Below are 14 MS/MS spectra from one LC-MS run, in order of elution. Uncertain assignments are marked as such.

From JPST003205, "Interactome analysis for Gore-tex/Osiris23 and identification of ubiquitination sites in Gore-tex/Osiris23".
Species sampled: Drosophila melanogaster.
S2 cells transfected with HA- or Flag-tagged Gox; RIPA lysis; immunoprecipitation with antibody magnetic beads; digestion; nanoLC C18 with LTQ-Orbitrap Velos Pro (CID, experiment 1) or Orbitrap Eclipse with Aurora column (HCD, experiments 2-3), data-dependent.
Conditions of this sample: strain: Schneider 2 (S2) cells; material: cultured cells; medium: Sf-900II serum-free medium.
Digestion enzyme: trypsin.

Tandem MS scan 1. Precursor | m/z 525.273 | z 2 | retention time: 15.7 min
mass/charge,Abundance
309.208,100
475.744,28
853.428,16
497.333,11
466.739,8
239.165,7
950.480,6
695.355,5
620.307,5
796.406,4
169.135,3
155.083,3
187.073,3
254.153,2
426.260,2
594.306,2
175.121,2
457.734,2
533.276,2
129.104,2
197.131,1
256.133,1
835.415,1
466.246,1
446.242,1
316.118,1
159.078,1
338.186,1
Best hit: VPGTTQQYR [high]
Modifications: none
Molecular formula: C45H72N14O15
Theoretical neutral mass: 1048.5302 Da
Intensity explained: 38%
Backbone bonds with an ion: 8 of 8
From protein: Mec2 (Mec2, Q9VWL0)
Observed mass: 1048.531 Da
Stretches of unproven order: none
Identified fragments:
a2 169.135
y1 175.121
b2 197.131
b3 254.153
internal PGT 256.133
y2 338.186
y3 466.246
y8-H2O²⁺ 466.739
y8²⁺ 475.744
y4 594.306
y5 695.355
y6 796.406
y7-H2O 835.415
y7 853.428
y8 950.480

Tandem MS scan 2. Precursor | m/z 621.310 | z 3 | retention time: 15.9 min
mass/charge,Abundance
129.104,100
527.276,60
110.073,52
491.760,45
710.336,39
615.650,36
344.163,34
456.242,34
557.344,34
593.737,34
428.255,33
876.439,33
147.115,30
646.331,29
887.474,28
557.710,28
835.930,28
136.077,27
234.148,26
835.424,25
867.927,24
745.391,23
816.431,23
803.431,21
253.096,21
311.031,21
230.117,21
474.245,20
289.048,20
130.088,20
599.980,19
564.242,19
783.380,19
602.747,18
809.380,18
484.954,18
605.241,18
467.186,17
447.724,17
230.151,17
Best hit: KTDVTHTQAAVAM[Oxidation]PTM[Oxidation]K [fairly high]
Modifications: oxidation on M13 and oxidation on M16
Molecular formula: C77H132N22O27S2
Theoretical neutral mass: 1860.9074 Da
Intensity explained: 50%
Backbone bonds with an ion: 6 of 16
Observed mass: 1860.908 Da
Stretches of unproven order: K1-T2, D3-Q8, A12-M16
Identified fragments:
imm(H) 110.073
y1-H2O 129.104
y1-NH3 130.088
y1 147.115
b2 230.151
y4-CH4SO 428.255
b8-NH3²⁺ 447.724
b8²⁺ 456.242
y4-H2O 474.245
b9²⁺ 491.760
b10²⁺ 527.276
p-NH3³⁺ 615.650
y6-CH4SO 646.331
y6 710.336
y7 809.380
y9-CH4SO 887.474

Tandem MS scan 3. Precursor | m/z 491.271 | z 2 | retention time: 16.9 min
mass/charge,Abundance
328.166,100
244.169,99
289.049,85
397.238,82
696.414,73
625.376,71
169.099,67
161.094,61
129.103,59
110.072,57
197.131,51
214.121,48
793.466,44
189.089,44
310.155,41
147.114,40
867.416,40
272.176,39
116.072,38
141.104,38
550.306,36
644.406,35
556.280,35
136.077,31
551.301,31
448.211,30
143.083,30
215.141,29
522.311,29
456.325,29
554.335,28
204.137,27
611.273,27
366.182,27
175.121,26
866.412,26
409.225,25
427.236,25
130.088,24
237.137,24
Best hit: STPAAGGPVPK [high]
Modifications: none
Molecular formula: C43H72N12O14
Theoretical neutral mass: 980.5291 Da
Intensity explained: 36%
Backbone bonds with an ion: 6 of 10
From protein: LD17611p (U3-55K, Q8MSW9)
Observed mass: 980.527 Da
Stretches of unproven order: S1-T2, G6-V9
Identified fragments:
y1-H2O 129.103
y1-NH3 130.088
y1 147.114
a2 161.094
b2 189.089
y2 244.169
y9²⁺ 397.238
y6 554.335
y7 625.376
y8 696.414
y9 793.466

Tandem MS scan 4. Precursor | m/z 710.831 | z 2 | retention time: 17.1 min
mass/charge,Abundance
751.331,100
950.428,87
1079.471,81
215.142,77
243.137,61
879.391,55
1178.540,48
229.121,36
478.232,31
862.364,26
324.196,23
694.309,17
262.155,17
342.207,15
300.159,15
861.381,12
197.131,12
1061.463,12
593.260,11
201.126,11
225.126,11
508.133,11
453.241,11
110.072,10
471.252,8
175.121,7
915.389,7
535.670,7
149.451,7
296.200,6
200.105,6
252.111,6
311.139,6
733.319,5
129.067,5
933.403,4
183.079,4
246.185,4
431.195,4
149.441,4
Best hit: EIVEAQGTDSESR [high]
Modifications: none
Molecular formula: C56H93N17O26
Theoretical neutral mass: 1419.6478 Da
Intensity explained: 90%
Backbone bonds with an ion: 10 of 12
From protein: Pinin, isoform B (Pnn, A8JQW3)
Observed mass: 1419.647 Da
Stretches of unproven order: E1-I2, S10-E11
Identified fragments:
y1 175.121
internal AQ 200.105
internal VE-CO 201.126
a2 215.142
b2-H2O 225.126
internal VE 229.121
b2 243.137
y2 262.155
internal VEA 300.159
b3-H2O 324.196
b3 342.207
y8-H2O²⁺ 431.195
b4-H2O 453.241
b4 471.252
y4 478.232
y5 593.260
y6 694.309
y7-H2O 733.319
y7 751.331
y8-H2O 861.381
y8-NH3 862.364
y8 879.391
y9-NH3 933.403
y9 950.428
y10-H2O 1061.463
y10 1079.471
y11 1178.540

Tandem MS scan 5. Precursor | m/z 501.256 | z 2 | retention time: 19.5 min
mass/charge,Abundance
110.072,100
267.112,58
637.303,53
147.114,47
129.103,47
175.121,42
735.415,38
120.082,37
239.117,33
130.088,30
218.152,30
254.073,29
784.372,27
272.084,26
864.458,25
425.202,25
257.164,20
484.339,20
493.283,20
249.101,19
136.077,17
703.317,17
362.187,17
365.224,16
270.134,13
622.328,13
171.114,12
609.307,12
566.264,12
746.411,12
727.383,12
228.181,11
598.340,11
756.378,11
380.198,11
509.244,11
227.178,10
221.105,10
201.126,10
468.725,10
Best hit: HEIEGAFAK [high]
Modifications: none
Molecular formula: C45H68N12O14
Theoretical neutral mass: 1000.4978 Da
Intensity explained: 69%
Backbone bonds with an ion: 8 of 8
Observed mass: 1000.497 Da
Stretches of unproven order: none
Identified fragments:
imm(H) 110.072
imm(F) 120.082
y1-H2O 129.103
y1-NH3 130.088
y1 147.114
y2-NH3 201.126
y2 218.152
a2 239.117
b2-H2O 249.101
b2 267.112
b3-H2O 362.187
y3 365.224
b3 380.198
y5 493.283
b4 509.244
b5 566.264
a6 609.307
y6 622.328
b6 637.303
y7 735.415
a7 756.378
b7 784.372
y8 864.458

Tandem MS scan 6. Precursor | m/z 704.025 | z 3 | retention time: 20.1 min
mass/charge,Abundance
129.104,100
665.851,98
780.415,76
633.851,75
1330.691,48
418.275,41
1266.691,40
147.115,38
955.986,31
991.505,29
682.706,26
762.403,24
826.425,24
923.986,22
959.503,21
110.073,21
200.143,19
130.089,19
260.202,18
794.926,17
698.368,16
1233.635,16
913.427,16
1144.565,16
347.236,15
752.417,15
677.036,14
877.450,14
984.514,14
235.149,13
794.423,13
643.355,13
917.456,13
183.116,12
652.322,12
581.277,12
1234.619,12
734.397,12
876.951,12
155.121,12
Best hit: KASATPSHPPTQQM[Oxidation]VDASIK [fairly high]
Modifications: oxidation on M14
Molecular formula: C89H148N26O31S
Theoretical neutral mass: 2109.0525 Da
Intensity explained: 86%
Backbone bonds with an ion: 11 of 19
Observed mass: 2109.053 Da
Stretches of unproven order: S3-A4, P6-S7, P10-D16
Identified fragments:
imm(H) 110.073
y1-H2O 129.104
y1-NH3 130.089
y1 147.115
b2-NH3 183.116
b2 200.143
y2 260.202
y3 347.236
y4 418.275
y12-CH4SO²⁺ 633.851
b7 643.355
y12²⁺ 665.851
p-CH4SO³⁺ 682.706
p-NH3³⁺ 698.368
a8 752.417
b8-H2O 762.403
b8 780.415
y15-CH4SO²⁺ 794.423
y15-CH4SO²⁺ 13C 794.926
y15²⁺ 826.425
y16²⁺ 876.951
y16²⁺ 13C 877.450
y18-CH4SO²⁺ 923.986
y18²⁺ 955.986
y19-CH4SO²⁺ 959.503
y19²⁺ 991.505
y11 1233.635
y12-CH4SO 1266.691
y12 1330.691

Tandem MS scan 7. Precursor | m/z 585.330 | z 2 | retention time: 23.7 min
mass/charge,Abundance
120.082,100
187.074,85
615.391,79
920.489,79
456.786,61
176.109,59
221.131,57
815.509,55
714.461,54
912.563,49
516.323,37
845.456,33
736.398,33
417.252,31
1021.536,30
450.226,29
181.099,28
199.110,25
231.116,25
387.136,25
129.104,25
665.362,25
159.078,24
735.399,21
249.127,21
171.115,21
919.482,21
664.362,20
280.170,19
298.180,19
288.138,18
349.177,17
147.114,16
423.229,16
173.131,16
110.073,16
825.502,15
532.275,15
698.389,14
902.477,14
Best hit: GEAPTVVVAQAK [high]
Modifications: none
Molecular formula: C51H88N14O17
Theoretical neutral mass: 1168.6452 Da
Intensity explained: 41%
Backbone bonds with an ion: 8 of 11
Observed mass: 1168.645 Da
Stretches of unproven order: G1-E2, A9-A11
Identified fragments:
y1-H2O 129.104
y1 147.114
a2 159.078
b2 187.074
internal PTV-H2O 280.170
internal PTV 298.180
y4 417.252
y9²⁺ 456.786
y5 516.323
y6 615.391
y7 714.461
y8 815.509
y9 912.563

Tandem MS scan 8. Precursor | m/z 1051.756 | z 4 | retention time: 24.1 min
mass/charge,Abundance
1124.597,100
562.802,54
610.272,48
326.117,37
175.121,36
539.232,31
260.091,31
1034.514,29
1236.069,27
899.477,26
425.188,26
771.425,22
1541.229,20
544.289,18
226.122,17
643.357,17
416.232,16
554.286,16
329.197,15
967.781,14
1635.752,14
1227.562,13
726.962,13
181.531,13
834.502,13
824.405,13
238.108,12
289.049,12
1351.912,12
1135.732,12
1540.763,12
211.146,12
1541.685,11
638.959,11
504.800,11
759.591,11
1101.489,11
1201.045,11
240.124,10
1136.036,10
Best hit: RKDGEVEGEDAESSAQQQQQQAAPIVDGQPQQQVQSGPR [low]
Observed mass: 4202.995 Da
Identified fragments:
y1 175.121
internal PI 211.146
internal QP 226.122
y3 329.197
y4 416.232
y5 544.289
y10-NH3²⁺ 554.286
y10²⁺ 562.802
y6 643.357
y7 771.425
y8 899.477
y10 1124.597
b23-NH3²⁺ 1227.562
b23²⁺ 1236.069

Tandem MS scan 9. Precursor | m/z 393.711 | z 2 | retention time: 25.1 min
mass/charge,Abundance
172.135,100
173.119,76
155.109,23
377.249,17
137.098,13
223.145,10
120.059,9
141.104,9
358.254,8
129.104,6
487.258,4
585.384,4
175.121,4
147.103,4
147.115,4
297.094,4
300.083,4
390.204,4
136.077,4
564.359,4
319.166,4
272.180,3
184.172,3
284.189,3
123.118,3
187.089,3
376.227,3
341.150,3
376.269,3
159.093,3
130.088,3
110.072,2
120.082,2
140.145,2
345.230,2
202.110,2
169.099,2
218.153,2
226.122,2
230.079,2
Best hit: LWPAGDK [fairly high]
Modifications: none
Molecular formula: C37H55N9O10
Theoretical neutral mass: 785.4072 Da
Intensity explained: 9%
Backbone bonds with an ion: 4 of 6
From protein: Bifunctional phosphoribosylaminoimidazole carboxylase/phosphoribosylaminoimidazole succinocarboxamide synthetase (Paics, Q9I7S8)
Observed mass: 785.407 Da
Stretches of unproven order: L1-W2, G5-D6
Identified fragments:
y1-H2O 129.104
y1-NH3 130.088
y1 147.115
imm(W) 159.093
y4-NH3²⁺ 187.089
a2 272.180
y3 319.166
y4 390.204
y5 487.258

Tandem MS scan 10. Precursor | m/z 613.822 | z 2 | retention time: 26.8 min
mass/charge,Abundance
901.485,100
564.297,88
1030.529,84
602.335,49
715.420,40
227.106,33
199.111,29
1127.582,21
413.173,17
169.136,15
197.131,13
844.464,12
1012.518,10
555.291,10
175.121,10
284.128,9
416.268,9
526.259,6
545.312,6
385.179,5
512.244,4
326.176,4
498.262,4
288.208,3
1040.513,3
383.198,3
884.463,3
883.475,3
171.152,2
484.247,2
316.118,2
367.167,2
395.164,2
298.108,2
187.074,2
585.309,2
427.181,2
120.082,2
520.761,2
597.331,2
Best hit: VPEGELGEQLR [high]
Modifications: none
Molecular formula: C52H87N15O19
Theoretical neutral mass: 1225.6303 Da
Intensity explained: 96%
Backbone bonds with an ion: 10 of 10
From protein: Eukaryotic translation initiation factor 5A (eEF5, Q9GU68)
Observed mass: 1225.629 Da
Stretches of unproven order: none
Identified fragments:
a2 169.136
y1 175.121
internal EG 187.074
b2 197.131
internal PE-CO 199.111
internal PE 227.106
internal PEG 284.128
y2 288.208
internal EGE-H2O 298.108
internal EGE 316.118
b3 326.176
b4 383.198
internal PEGE 413.173
y3 416.268
a5 484.247
b5 512.244
internal PEGEL 526.259
y4 545.312
y10-H2O²⁺ 555.291
y10²⁺ 564.297
y5-NH3 585.309
y5 602.335
y6 715.420
y7 844.464
y8-H2O 883.475
y8-NH3 884.463
y8 901.485
y9-H2O 1012.518
y9 1030.529
y10 1127.582

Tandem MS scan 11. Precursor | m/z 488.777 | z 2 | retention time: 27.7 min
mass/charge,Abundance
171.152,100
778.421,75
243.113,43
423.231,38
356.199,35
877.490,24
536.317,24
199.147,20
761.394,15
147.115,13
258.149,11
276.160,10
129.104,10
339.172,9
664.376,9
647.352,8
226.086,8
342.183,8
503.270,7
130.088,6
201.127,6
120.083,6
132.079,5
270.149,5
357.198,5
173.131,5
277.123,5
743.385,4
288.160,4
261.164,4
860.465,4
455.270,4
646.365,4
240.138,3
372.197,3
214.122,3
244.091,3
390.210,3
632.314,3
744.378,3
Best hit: VVNQLFEK [high]
Modifications: none
Molecular formula: C45H73N11O13
Theoretical neutral mass: 975.5389 Da
Intensity explained: 89%
Backbone bonds with an ion: 7 of 7
From protein: Large ribosomal subunit protein eL8 (RpL7A, P46223)
Observed mass: 975.539 Da
Stretches of unproven order: none
Identified fragments:
imm(F) 120.083
y1-H2O 129.104
y1-NH3 130.088
y1 147.115
a2 171.152
b2 199.147
internal VN 214.122
internal NQ 243.113
y2-H2O 258.149
internal LF 261.164
y2 276.160
internal FE 277.123
internal VNQ 342.183
internal NQL 356.199
internal LFE-H2O 372.197
internal LFE 390.210
y3 423.231
internal VNQL 455.270
internal NQLF 503.270
y4 536.317
y5-H2O 646.365
y5-NH3 647.352
y5 664.376
y6-NH3 761.394
y6 778.421
y7-NH3 860.465
y7 877.490

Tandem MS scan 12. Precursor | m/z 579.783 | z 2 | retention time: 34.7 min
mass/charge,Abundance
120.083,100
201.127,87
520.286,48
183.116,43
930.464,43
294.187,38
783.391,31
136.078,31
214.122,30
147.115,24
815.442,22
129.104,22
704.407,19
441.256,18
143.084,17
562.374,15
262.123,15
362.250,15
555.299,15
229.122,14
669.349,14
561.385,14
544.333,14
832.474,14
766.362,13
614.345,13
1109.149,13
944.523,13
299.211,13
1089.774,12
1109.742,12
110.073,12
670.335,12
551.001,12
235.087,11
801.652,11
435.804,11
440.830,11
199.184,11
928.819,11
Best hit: EVFNNNFFK [high]
Modifications: none
Molecular formula: C55H75N13O15
Theoretical neutral mass: 1157.5506 Da
Intensity explained: 49%
Backbone bonds with an ion: 7 of 8
Observed mass: 1157.551 Da
Stretches of unproven order: E1-V2
Identified fragments:
imm(F) 120.083
y1-H2O 129.104
y1 147.115
a2 201.127
b2 229.122
internal FN 262.123
y2 294.187
y3 441.256
y4 555.299
y5 669.349
y6-NH3 766.362
y6 783.391
y7 930.464

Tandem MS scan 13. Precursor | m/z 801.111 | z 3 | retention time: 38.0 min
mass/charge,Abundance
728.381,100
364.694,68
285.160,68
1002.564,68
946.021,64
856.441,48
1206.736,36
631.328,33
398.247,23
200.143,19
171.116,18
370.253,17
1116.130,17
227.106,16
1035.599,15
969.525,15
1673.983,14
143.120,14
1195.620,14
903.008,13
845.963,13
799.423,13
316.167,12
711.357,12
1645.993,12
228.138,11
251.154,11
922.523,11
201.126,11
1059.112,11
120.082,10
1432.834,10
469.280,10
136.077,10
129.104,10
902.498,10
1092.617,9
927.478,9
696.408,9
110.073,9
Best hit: AVNIISIRPLEPELGAPPGTGSGR [fairly high]
Modifications: none
Molecular formula: C105H177N31O33
Theoretical neutral mass: 2400.3125 Da
Intensity explained: 87%
Backbone bonds with an ion: 12 of 23
From protein: NIF3-like protein 1 (anon-35F/36A, Q9NK57)
Observed mass: 2400.311 Da
Stretches of unproven order: A1-V2, R8-E11, P12-E13, P18-R24
Identified fragments:
a2 143.120
b2 171.116
internal NI-CO 200.143
internal IS 201.126
internal EP 227.106
internal NI 228.138
b3 285.160
y7²⁺ 316.167
y8²⁺ 364.694
a4 370.253
b4 398.247
y7 631.328
y8-NH3 711.357
y8 728.381
y9 799.423
y17²⁺ 845.963
y10 856.441
y18²⁺ 902.498
y18²⁺ 13C 903.008
y19²⁺ 946.021
y11 969.525
y20²⁺ 1002.564
y21²⁺ 1059.112
y22²⁺ 1116.130
y13 1195.620
b11 1206.736
b13 1432.834
a16 1645.993
b16 1673.983

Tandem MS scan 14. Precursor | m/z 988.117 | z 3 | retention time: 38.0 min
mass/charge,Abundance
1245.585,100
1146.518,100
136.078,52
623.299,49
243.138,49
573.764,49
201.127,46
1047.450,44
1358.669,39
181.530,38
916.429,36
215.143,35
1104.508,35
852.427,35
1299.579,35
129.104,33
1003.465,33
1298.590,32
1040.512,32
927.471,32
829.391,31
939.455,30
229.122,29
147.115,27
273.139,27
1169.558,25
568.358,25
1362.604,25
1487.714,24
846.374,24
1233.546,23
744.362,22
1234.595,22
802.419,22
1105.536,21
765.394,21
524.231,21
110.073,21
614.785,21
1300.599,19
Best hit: NWTSGHYSNVVIELEETSSSTM[Oxidation]M[Oxidation]SLK [fairly high]
Modifications: oxidation on M22 and oxidation on M23
Molecular formula: C125H196N32O47S2
Theoretical neutral mass: 2961.3372 Da
Intensity explained: 85%
Backbone bonds with an ion: 13 of 25
Observed mass: 2961.329 Da
Stretches of unproven order: N1-Y7, S8-N9, S20-L25
Identified fragments:
imm(H) 110.073
y1-H2O 129.104
imm(Y) 136.078
y1 147.115
internal SL 201.127
internal IE-CO 215.143
internal IE 243.138
a2 273.139
b9²⁺ 524.231
b10²⁺ 573.764
b11-NH3²⁺ 614.785
y5-H2O 623.299
b13²⁺ 744.362
y7-CH4SO 765.394
y7 829.391
b7 846.374
y8-CH4SO 852.427
y8 916.429
y9-CH4SO 939.455
y9 1003.465
y10-CH4SO 1040.512
b9 1047.450
y10 1104.508
b10 1146.518
y11-CH4SO 1169.558
y11 1233.546
b11 1245.585
y12-CH4SO 1298.590
b23-H2O²⁺ 1299.579
b12 1358.669
y12 1362.604
b13 1487.714